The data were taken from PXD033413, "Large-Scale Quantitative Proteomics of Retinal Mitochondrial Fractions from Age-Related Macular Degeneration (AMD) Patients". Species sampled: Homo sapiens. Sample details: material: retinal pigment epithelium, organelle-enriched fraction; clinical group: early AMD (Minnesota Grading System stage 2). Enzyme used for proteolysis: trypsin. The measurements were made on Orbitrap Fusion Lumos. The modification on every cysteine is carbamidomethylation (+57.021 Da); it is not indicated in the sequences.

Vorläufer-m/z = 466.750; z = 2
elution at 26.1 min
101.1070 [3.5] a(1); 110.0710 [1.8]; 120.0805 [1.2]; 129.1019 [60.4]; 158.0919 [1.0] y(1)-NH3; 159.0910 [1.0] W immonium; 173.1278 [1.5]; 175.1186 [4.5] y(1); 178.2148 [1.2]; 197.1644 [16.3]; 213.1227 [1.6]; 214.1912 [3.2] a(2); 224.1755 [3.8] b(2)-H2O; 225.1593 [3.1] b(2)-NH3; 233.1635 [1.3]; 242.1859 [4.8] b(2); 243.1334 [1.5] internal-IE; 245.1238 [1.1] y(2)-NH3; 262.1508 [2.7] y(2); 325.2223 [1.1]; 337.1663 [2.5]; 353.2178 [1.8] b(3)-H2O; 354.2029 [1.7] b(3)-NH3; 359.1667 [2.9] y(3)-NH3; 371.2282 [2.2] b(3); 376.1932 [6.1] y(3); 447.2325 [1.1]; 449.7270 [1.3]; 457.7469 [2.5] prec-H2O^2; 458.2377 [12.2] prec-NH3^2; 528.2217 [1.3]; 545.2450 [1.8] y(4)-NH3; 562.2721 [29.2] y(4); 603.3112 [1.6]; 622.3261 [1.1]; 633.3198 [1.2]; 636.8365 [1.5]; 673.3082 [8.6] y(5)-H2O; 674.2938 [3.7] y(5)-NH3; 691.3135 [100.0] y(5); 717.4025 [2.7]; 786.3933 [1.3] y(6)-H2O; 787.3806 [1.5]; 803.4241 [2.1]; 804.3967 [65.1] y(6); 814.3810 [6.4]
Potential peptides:
1. KIEWNSR [0.99]
Modified residues: none
Chemical formula: C41H65N13O12
Calculated mass: 931.4876 Da
Intensity explained: 71%
Bond coverage: 6 of 6
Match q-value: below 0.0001
Source protein: TLC domain-containing protein 4 (TLCD4, Q96MV1)
Protein positions: 46-52
Species: Homo sapiens